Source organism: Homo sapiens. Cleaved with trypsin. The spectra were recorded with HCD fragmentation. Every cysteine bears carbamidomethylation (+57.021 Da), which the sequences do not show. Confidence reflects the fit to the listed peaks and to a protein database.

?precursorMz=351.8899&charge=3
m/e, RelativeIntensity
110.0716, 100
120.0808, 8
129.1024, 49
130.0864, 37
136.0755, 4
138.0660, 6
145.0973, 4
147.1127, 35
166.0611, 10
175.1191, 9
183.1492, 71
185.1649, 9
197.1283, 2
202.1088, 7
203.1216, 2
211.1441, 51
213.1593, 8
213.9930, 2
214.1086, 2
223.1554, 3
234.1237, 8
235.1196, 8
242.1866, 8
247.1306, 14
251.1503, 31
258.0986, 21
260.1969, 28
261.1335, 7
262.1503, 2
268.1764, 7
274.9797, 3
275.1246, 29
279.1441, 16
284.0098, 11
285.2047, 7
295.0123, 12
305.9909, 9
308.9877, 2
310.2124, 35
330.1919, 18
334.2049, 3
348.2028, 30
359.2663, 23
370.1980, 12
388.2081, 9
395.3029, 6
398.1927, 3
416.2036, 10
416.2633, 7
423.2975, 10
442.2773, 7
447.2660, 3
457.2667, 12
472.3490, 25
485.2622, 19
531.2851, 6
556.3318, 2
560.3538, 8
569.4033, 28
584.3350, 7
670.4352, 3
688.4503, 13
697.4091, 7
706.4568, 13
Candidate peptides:
1. PIHHPLVLK 99%
Modifications: none | Chemical formula: C51H84N14O10 | Precursor mass error: -1.5 ppm | Intensity explained: 74% | Bond coverage: 7 of 8 | Residues the ladder does not order: P1-I2
Marked peaks:
| m/z | ion |
|---|---|
| 110.0716 | immonium H |
| 183.1492 | a2 |
| 211.1441 | b2 |
| 129.1024 | y1-H2O |
| 130.0864 | y1-NH3 |
| 147.1127 | y1 |
| 310.2124 | PLV internal |
| 251.1503 | IH internal |
| 348.2028 | b3 |
| 275.1246 | HH internal |
| 260.1969 | y2 |
| 569.4033 | y5 |
| 472.3490 | y4 |
| 359.2663 | y3 |
| 485.2622 | b4 |
| 330.1919 | b3-H2O |
| 247.1306 | HH-CO internal |
| 706.4568 | y6 |
| 457.2667 | a4 |
| 423.2975 | PLVL internal |
| 185.1649 | LV-CO internal |
| 388.2081 | IHH internal |
| 242.1866 | y2-H2O |
| 213.1593 | LV internal |
| 235.1196 | HP internal |
| 285.2047 | y5++ |
| 223.1554 | IH-CO internal |